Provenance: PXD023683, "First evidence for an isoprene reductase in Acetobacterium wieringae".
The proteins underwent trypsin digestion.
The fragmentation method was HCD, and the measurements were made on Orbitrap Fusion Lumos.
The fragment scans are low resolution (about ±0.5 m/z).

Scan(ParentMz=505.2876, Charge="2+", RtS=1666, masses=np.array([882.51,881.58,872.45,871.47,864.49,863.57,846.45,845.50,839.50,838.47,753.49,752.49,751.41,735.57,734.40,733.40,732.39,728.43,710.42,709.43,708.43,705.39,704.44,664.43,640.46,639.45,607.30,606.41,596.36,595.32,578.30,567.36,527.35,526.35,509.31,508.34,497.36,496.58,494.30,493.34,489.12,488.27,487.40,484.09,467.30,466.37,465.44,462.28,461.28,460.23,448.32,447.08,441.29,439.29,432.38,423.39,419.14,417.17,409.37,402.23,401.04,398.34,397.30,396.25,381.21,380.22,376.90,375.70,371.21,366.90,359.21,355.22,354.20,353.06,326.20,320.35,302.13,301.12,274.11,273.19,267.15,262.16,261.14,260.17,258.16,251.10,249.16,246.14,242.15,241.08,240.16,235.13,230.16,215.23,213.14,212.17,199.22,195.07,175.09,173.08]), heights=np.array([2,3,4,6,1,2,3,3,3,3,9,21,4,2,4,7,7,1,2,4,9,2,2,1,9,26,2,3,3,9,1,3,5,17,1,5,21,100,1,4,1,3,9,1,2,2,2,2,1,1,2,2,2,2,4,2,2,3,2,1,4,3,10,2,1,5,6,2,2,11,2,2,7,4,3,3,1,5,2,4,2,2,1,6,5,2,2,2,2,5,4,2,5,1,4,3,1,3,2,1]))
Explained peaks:
y2+ +LK 260.17
y3+ +H 397.30
y4+ +E 526.35
y5+ +L 639.45
y6+ +I 752.49
y7+ +E 881.58
b2+ +QE 258.16
y3-NH3+ 380.22
y4-H2O+ 508.34
b2-H2O+ 240.16
b2-NH3+ 241.08
b3-NH3+ 354.20
b4-H2O+ 466.37
b5-H2O+ 595.32
b6-H2O+ 732.39
b6-H2O++ 366.90
b7-H2O+ 845.50
a2+ 230.16
p-H2O++ 496.58
b3-NH3+ iso1 355.22
y3-NH3+ iso1 381.21
y3+ iso1 398.34
y4+ iso1 527.35
y5+ iso1 640.46
y6+ iso1 753.49
Peptide: QEILEHLK (almost certain)
Formula: C45H76N12O14; Calculated mass: 1008.5604 Da; Explained intensity: 56%; Backbone bonds with an ion: 6 of 7; Observed mass: 1008.561 Da